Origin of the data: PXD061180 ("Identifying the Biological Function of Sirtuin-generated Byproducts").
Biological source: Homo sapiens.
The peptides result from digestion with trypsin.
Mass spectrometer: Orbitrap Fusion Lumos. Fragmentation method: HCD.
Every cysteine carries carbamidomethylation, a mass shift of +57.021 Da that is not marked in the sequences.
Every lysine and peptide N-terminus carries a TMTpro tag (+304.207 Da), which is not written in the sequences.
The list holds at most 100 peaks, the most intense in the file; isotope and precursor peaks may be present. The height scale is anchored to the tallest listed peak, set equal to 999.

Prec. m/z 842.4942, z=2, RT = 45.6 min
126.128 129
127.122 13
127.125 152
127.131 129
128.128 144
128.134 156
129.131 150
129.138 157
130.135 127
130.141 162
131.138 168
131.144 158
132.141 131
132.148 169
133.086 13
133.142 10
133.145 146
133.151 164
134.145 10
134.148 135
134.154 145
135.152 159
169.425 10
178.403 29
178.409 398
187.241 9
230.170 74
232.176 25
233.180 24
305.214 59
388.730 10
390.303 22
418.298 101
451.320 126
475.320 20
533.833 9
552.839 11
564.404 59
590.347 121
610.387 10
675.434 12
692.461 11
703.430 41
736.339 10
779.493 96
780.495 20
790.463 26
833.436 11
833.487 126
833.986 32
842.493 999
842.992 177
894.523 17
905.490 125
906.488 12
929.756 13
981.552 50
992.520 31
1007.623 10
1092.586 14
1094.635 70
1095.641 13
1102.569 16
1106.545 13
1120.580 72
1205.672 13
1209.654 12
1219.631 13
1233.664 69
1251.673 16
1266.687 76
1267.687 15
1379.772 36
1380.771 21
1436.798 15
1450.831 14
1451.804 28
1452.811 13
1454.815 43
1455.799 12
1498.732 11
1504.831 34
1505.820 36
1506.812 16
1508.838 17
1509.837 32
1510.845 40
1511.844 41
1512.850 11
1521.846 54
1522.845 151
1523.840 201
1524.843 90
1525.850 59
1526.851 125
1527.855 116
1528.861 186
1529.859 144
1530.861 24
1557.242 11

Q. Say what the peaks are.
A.
  451.320 y1 +K
  564.404 y2 +L
  692.461 y3 +Q
  779.493 y4 +S
  894.523 y5 +D
  981.552 y6 +S
  1094.635 y7 +L
  1209.654 y8 +D
  1266.687 y9 +G
  418.298 b1 +L
  475.320 b2 +G
  590.347 b3 +D
  703.430 b4 +L
  790.463 b5 +S
  905.490 b6 +D
  992.520 b7 +S
  1120.580 b8 +Q
  1233.664 b9 +L
  675.434 y3-NH3
  1102.569 b8-H2O
  390.303 a1
  1092.586 a8
  1205.672 a9
  833.487 precursor-H2O^2+
  842.493 precursor^2+
  305.214 intact tag
  126.128 reporter ion
  127.122 reporter ion
  127.125 reporter ion
  127.131 reporter ion
  128.128 reporter ion
  128.134 reporter ion
  129.131 reporter ion
  129.138 reporter ion
  130.135 reporter ion
  130.141 reporter ion
  131.138 reporter ion
  131.144 reporter ion
  132.141 reporter ion
  132.148 reporter ion
  133.142 reporter ion
  133.145 reporter ion
  133.151 reporter ion
  134.145 reporter ion
  134.148 reporter ion
  134.154 reporter ion
  135.152 reporter ion
  780.495 y4 iso1
  833.986 precursor-H2O^2+ iso1
  842.992 precursor^2+ iso1
  906.488 b6 iso1
  1095.641 y7 iso1
  1267.687 y9 iso1

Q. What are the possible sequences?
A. LGDLSDSQLK 99%

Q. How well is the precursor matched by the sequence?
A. Theory gives m/z 842.4923; the error is then +2.3 ppm.

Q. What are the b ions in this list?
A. b1, b2, b3, b4, b5, b6, b7, b8 and b9.